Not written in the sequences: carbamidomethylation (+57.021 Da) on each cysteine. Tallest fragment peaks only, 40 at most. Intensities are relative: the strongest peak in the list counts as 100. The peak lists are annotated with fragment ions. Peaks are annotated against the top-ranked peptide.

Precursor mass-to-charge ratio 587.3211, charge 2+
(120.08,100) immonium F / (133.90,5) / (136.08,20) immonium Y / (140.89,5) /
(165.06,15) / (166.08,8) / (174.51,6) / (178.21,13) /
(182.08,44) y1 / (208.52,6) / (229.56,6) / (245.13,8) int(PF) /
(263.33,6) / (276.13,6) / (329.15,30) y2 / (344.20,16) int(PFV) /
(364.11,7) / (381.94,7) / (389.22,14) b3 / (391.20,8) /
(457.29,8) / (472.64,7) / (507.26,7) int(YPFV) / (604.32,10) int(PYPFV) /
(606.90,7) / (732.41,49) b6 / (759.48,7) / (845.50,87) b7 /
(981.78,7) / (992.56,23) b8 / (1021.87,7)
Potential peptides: {"KPYPFVLFY": 0.98}
PTMs: none
Bonds covered: 4 of 8
Measured neutral mass: 1172.628 Da
Specificity: one end was not made by the enzyme
Residues the ladder does not order: K1-Y3, P4-V6

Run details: Source organism: Homo sapiens. Experimental condition: strain: HEK293T; material: cells, anti-FLAG immunoprecipitate (SETD5 gel band); genotype: Flag-SETD5 and OGT overexpression; treatment: Thiamet-G (OGA inhibitor); extract: anti-FLAG immunoprecipitation, in-gel tryptic digest. Proteins were cut into peptides with trypsin. The fragmentation method was HCD, and the measurements were made on Orbitrap Fusion Lumos.